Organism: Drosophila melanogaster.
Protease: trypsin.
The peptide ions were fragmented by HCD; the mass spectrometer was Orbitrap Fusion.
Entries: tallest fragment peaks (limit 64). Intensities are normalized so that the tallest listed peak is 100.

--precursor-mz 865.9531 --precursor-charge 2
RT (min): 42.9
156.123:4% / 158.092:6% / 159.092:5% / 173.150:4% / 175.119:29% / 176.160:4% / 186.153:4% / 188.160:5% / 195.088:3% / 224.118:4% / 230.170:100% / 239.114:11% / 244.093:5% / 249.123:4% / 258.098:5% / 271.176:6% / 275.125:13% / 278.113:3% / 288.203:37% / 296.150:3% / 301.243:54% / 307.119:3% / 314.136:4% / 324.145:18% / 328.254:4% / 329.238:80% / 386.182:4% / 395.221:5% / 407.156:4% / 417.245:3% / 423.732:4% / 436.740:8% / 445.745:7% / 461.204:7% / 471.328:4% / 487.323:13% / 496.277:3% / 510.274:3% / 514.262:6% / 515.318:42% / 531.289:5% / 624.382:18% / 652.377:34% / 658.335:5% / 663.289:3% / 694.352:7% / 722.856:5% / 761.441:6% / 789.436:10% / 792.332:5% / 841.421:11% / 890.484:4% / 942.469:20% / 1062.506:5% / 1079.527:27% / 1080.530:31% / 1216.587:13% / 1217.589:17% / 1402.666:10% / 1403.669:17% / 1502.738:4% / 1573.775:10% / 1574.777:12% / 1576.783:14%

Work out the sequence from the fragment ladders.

Neutral precursor mass: 1729.892 Da, from m/z 865.9531 at charge 2+.

From the C-terminus, the y series, with water plus one proton (19.018) as its origin:
y1 175.119: +156.101 = R
y2 288.203: +113.084 = L/I
y3 417.245: +129.042 = E
y4 531.289: +114.044 = N
y5 694.352: +163.063 = Y
y6 841.421: +147.069 = F
y7 942.469: +101.048 = T
y8 1079.527: +137.058 = H
y9 1216.587: +137.060 = H
y10 1402.666: +186.079 = W
MH+ minus the last y ion: 328.23 = V with the terminal +229.16

b ions, from the N-terminus, starting at a proton (1.007):
b1 329.238: +328.231 = V with the terminal +229.16
b2 515.318: +186.080 = W
b3 652.377: +137.059 = H
b4 789.436: +137.059 = H
b5 890.484: +101.048 = T

Sequence matched: [TMT6plex]-VWHHTFYNELR (theoretical mass 1729.889 Da). Note that the steps do not separate L from I.

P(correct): 0.99
Fragment ions: 230.170 cleaved tag, 329.238 b1+, 301.243 a1+, 515.318 b2+, 288.203 y2+, 652.377 b3+, 1080.530 y8+ 13C, 175.119 y1+, 1079.527 y8+, 942.469 y7+, 624.382 a3+, 324.145 internal-WH, 1217.589 y9+ 13C, 1216.587 y9+, 275.125 internal-HH, 487.323 a2+, 841.421 y6+, 239.114 internal-HT, 789.436 b4+, 1402.666 y10+, 436.740 b5-H2O++, 445.745 b5++, 694.352 y5+, 461.204 internal-WHH, 158.092 y1-NH3+, 271.176 y2-NH3+, 514.262 y4-NH3+, 761.441 a4+, 1062.506 y8-NH3+, 531.289 y4+, 159.092 Imm-W, 244.093 internal-NE, 407.156 internal-YNE, 386.182 internal-HTF, 249.123 internal-TF, 890.484 b5+, 278.113 internal-YN, 417.245 y3+, 296.150 internal-WH-CO, 510.274 b6-H2O++